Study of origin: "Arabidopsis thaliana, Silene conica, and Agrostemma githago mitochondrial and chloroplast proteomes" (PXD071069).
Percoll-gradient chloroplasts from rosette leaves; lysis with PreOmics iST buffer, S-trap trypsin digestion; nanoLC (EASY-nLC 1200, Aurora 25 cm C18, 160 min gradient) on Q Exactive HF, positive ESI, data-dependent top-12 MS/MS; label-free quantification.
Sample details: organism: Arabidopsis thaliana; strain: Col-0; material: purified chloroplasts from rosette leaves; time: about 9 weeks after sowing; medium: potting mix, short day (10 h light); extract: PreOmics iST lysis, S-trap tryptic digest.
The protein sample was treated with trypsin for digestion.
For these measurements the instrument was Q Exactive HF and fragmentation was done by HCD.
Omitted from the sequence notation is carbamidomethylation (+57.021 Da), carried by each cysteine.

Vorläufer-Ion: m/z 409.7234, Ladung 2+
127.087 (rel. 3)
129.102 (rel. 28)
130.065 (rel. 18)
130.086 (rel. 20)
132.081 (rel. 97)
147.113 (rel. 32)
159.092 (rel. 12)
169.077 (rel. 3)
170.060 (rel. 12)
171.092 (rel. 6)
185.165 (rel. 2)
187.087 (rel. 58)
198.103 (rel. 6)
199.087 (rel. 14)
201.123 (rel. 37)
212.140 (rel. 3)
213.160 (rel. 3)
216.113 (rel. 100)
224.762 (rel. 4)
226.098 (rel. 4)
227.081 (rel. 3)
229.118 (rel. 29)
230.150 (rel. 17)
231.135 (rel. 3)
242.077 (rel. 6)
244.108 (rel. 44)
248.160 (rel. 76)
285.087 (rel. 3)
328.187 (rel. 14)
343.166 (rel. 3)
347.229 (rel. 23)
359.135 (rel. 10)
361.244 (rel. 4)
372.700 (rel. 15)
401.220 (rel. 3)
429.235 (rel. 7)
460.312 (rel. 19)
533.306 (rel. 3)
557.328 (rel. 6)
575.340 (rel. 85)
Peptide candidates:
1. GWDLVTK - confident
Formula: C38H59N9O11; Theoretical neutral mass: 817.4334 Da; Intensity explained: 70%; Cleavages seen: 5 of 6; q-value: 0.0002
Labelled peaks: {"y1-H2O": 129.102, "y1-NH3": 130.086, "y1": 147.113, "imm W": 159.092, "internal LV-CO": 185.165, "internal VT": 201.123, "internal LV": 213.160, "a2": 216.113, "b2-H2O": 226.098, "internal DL": 229.118, "y2-H2O": 230.150, "y2-NH3": 231.135, "b2": 244.108, "y2": 248.160, "internal DLV": 328.187, "y3": 347.229, "b3": 359.135, "y6-NH3(2+)": 372.700, "internal DLVT": 429.235, "y4": 460.312, "y5-H2O": 557.328, "y5": 575.340}